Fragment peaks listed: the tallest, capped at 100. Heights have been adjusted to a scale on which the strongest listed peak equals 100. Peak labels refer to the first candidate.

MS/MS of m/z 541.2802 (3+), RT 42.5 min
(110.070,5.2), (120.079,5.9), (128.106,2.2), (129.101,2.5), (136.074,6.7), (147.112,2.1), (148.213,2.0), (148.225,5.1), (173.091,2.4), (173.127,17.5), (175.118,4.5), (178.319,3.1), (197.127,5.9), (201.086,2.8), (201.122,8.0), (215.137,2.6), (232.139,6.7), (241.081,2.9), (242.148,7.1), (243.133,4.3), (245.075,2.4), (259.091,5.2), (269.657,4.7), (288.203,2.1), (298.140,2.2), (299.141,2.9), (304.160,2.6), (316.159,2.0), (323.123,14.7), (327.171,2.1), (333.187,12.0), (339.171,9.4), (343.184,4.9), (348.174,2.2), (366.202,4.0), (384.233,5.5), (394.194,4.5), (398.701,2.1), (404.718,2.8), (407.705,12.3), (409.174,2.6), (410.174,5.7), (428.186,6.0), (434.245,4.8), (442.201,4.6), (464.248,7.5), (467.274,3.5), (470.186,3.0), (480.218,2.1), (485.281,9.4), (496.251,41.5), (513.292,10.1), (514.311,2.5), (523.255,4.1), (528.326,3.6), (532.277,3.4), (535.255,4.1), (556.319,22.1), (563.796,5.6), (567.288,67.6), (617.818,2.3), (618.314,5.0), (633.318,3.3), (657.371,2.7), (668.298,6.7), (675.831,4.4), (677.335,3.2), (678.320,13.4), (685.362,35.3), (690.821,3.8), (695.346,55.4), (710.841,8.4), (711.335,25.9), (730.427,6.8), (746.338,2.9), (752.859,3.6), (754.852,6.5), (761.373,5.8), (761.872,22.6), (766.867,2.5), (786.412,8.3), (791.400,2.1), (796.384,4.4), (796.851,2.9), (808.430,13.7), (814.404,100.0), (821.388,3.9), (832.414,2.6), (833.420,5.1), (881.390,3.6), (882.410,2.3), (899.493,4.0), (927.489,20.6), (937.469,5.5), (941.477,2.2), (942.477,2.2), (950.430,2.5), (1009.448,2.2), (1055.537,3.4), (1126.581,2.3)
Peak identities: {"175.118": "y_1 +R", "232.139": "y_2 +G", "333.187": "y_3 +T", "496.251": "y_4 +Y", "567.288": "y_5 +A", "695.346": "y_6 +Q", "348.174": "y_6^2", "808.430": "y_7 +L", "404.718": "y_7^2", "937.469": "y_8 +E", "384.233": "b_4", "485.281": "b_5 +T", "556.319": "b_6 +A", "685.362": "b_7 +E", "343.184": "b_7^2", "814.404": "b_8 +E", "407.705": "b_8^2", "927.489": "b_9 +L", "464.248": "b_9^2", "1055.537": "b_10 +Q", "1126.581": "b_11 +A", "563.796": "b_11^2", "316.159": "y_3-NH3", "677.335": "y_6-H2O", "678.320": "y_6-NH3", "339.171": "y_6-H2O^2", "791.400": "y_7-NH3", "467.274": "b_5-H2O", "269.657": "b_6-H2O^2", "398.701": "b_8-H2O^2", "528.326": "a_6", "657.371": "a_7", "786.412": "a_8", "899.493": "a_9", "173.091": "internal TA", "173.127": "internal VT-CO", "201.086": "internal AE", "201.122": "internal VT", "215.137": "internal EL-CO", "241.081": "internal EE-H2O", "242.148": "internal LQ", "243.133": "internal EL", "259.091": "internal EE", "136.074": "Y immonium"}
Rank 1: RGAVTAEELQAYTGR, 0.99
Modified residues: none
Intensity explained: 68%
Bonds covered: 11 of 14
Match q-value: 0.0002
Precursor neutral mass: 1620.819 Da
Order not shown by the fragments: R1-V4

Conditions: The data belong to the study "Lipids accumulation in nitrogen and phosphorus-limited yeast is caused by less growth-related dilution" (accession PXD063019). Species in the dataset: Yarrowia lipolytica and Rhodotorula toruloides. Conditions of this sample: strain: IFO0880; material: cells; method: label-free data-dependent acquisition, Orbitrap Fusion Lumos. Digestion of the proteins employed trypsin. Fragmentation by HCD.